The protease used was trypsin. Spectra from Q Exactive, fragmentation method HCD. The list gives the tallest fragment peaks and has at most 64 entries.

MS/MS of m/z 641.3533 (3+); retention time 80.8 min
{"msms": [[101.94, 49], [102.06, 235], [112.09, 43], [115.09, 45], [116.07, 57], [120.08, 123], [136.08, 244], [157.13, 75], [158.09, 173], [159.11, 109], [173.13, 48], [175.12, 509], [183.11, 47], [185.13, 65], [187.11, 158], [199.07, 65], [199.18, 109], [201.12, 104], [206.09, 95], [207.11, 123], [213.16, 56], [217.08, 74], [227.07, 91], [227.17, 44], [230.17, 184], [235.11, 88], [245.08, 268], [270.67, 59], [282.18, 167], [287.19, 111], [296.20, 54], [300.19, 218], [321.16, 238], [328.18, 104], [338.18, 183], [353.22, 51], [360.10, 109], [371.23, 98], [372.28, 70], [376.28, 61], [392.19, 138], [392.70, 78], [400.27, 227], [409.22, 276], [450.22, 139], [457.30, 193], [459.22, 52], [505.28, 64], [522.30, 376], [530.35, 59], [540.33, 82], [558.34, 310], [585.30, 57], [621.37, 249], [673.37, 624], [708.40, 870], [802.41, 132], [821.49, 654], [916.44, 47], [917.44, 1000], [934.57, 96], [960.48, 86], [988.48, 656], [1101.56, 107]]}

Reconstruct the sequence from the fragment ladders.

Precursor m/z 641.3533 at 3+ works out to 1921.038 Da neutral mass.

y-ion ladder, read starting at the C-terminus, from H2O plus a proton (19.018):
y1 175.12: +156.10 = R
y2 338.18: +163.06 = Y
y3 409.22: +71.04 = A
y4 522.30: +113.08 = L/I
y5 621.37: +99.07 = V
y6 708.40: +87.03 = S
y7 821.49: +113.09 = L/I
y8 934.57: +113.08 = L/I
From the last y ion to the whole peptide (MH+): 987.48 = an unassigned stretch

For the b series, read from the N-terminus and start from a proton (1.007):
b1 287.19: +286.18 = G with the terminal +229.16
b2 400.27: +113.08 = L/I
b3 457.30: +57.03 = G
b4 558.34: +101.04 = T
b5 673.37: +115.03 = D
b6 802.41: +129.04 = E
b7 917.44: +115.03 = D
b8 988.48: +71.04 = A
b9 1101.56: +113.08 = L/I

The matching sequence is [+229.1629]-GLGTDEDAIISVLAYR, which has a calculated mass of 1921.036 Da. Note that the steps do not separate L from I.

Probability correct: 99%
Identified fragments:
175.12 y1
338.18 y2
409.22 y3
522.30 y4
621.37 y5
708.40 y6
821.49 y7
934.57 y8
287.19 b1
400.27 b2
457.30 b3
558.34 b4
673.37 b5
802.41 b6
917.44 b7
988.48 b8
1101.56 b9
158.09 y1-NH3
321.16 y2-NH3
392.19 y3-NH3
505.28 y4-NH3
540.33 b4-H2O
372.28 a2
530.35 a4
960.48 a8
157.13 internal-AI-CO
159.11 internal-SV-CO
173.13 internal-IS-CO
183.11 internal-IS-H2O
185.13 internal-AI
187.11 internal-SV
199.07 internal-TD-H2O
199.18 internal-II-CO
201.12 internal-IS
207.11 internal-AY-CO
213.16 internal-VL
217.08 internal-TD
227.07 internal-DE-H2O
227.17 internal-II
235.11 internal-AY
245.08 internal-DE
282.18 internal-ISV-H2O
300.19 internal-ISV
360.10 internal-DED
371.23 internal-SVLA
102.06 E immonium
112.09 R-NH3 immonium
136.08 Y immonium
230.17 intact tag